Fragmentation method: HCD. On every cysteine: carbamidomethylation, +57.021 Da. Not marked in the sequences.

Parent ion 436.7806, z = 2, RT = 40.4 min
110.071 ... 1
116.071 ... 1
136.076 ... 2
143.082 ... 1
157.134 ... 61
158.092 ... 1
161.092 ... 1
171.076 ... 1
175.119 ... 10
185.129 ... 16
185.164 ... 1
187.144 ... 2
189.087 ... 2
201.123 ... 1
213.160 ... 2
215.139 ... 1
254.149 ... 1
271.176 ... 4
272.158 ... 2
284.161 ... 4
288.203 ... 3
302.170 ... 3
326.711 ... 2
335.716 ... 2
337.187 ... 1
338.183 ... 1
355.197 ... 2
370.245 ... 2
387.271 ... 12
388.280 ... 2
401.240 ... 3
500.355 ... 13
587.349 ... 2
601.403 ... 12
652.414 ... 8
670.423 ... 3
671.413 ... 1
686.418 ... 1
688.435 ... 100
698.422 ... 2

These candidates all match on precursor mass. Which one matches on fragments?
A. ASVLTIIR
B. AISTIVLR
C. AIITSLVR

The answer is B.

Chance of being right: 99%
Fragment ions: 157.13: a2; 158.09: y1-NH3; 161.09: internal ST-CO; 171.08: internal ST-H2O; 175.12: y1; 185.13: b2; 185.16: internal IV-CO; 187.14: internal TI-CO; 189.09: internal ST; 201.12: internal IS; 213.16: internal IV; 215.14: internal TI; 254.15: b3-H2O; 271.18: y2-NH3; 272.16: b3; 284.16: internal IST-H2O; 288.20: y2; 302.17: internal IST; 335.72: y6-H2O++; 355.20: b4-H2O; 370.25: y3-NH3; 387.27: y3; 401.24: internal STIV; 500.36: y4; 601.40: y5; 670.42: y6-H2O; 671.41: y6-NH3; 688.44: y6